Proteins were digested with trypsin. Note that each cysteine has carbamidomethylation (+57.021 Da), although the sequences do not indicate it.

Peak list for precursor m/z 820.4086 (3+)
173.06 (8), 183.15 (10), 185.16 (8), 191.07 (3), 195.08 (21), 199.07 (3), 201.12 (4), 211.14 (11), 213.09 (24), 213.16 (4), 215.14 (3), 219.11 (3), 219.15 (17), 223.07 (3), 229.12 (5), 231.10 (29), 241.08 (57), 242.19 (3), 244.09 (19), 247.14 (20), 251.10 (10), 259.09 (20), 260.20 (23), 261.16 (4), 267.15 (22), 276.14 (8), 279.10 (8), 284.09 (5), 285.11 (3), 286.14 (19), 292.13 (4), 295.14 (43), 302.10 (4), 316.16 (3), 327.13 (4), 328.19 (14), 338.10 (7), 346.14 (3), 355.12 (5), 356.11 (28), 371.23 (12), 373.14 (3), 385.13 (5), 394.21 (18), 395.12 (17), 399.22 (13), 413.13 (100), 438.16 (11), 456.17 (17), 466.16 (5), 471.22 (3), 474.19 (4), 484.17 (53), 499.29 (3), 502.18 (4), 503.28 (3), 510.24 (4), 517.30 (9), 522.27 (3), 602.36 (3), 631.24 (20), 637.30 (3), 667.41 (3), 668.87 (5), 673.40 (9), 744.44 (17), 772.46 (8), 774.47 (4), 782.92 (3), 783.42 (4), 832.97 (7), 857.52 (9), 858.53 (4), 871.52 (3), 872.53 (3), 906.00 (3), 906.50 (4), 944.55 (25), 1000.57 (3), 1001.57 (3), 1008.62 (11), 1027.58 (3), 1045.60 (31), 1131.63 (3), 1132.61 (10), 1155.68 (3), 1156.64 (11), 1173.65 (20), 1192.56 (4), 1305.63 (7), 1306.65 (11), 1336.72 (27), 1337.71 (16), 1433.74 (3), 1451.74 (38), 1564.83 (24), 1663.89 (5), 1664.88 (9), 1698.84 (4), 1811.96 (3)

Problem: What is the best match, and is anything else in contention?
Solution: EEDGAFFVIDYQTSLARQELK
Probability correct: 99%

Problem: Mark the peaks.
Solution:
  260.20 y2
  517.30 y4
  673.40 y5
  744.44 y6
  857.52 y7
  944.55 y8
  1045.60 y9
  1173.65 y10
  1336.72 y11
  668.87 y11²⁺
  1451.74 y12
  1564.83 y13
  782.92 y13²⁺
  1663.89 y14
  259.09 b2
  502.18 b5
  242.19 y2-H2O
  371.23 y3-H2O
  499.29 y4-H2O
  1027.58 y9-H2O
  1156.64 y10-NH3
  1433.74 y12-H2O
  241.08 b2-H2O
  356.11 b3-H2O
  413.13 b4-H2O
  484.17 b5-H2O
  631.24 b6-H2O
  231.10 a2
  474.19 a5
  173.06 int DG
  185.16 int VI-CO
  201.12 int SL
  213.16 int VI
  219.11 int AF
  219.15 int FV-CO
  229.12 int ID
  244.09 int DGA
  247.14 int FV
  251.10 int DY-CO
  267.15 int FF-CO
  276.14 int GAF
  279.10 int DY
  284.09 int EDG-H2O
  292.13 int YQ
  295.14 int FF
  302.10 int EDG
  328.19 int VID
  373.14 int EDGA
  394.21 int FFV
  783.42 y13²⁺ isotope
  858.53 y7 isotope
  1337.71 y11 isotope
  1664.88 y14 isotope

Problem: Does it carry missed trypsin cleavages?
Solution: 1 left uncut: after R17.

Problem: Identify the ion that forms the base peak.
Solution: The peak at m/z 413.13 is assigned to b4-H2O, which represents the first 4 residues (EEDG), charge 1+ after loss of water.